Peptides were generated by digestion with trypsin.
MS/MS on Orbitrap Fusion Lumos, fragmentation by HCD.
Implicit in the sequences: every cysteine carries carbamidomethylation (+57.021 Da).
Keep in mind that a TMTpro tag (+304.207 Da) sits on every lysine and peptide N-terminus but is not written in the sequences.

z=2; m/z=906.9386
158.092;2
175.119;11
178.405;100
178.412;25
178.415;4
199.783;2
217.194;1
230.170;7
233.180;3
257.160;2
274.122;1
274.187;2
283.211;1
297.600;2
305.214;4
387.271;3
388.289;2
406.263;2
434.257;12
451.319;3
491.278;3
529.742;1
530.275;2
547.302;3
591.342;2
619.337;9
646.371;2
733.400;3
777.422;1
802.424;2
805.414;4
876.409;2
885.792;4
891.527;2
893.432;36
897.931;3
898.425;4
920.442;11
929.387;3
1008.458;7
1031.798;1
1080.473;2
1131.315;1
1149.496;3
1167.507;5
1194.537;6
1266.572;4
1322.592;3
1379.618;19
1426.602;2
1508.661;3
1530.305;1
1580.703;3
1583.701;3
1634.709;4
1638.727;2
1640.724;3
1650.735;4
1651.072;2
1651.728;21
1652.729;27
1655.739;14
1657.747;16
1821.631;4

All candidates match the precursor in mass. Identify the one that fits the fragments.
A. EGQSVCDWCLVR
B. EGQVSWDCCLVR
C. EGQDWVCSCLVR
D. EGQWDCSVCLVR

Answer: D
Matched b and y ions stand at 14 for A, 14 for B, 15 for C and 20 for D.

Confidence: near certain, 99%
Peak identities: y1 175.119, y2 274.187, y3 387.271, y4 547.302, y5 646.371, y6 733.400, y7 893.432, y8 1008.458, y9 1194.537, y10 1322.592, y11 1379.618, b1 434.257, b2 491.278, b3 619.337, b4 805.414, b5 920.442, b6 1080.473, b7 1167.507, b8 1266.572, b9 1426.602, y1-NH3 158.092, y2-NH3 257.160, y4-NH3 530.275, y7-NH3 876.409, b7-H2O 1149.496, a1 406.263, a3 591.342, a4 777.422, precursor-H2O(2+) 897.931, precursor-NH3(2+) 898.425, tag ion 305.214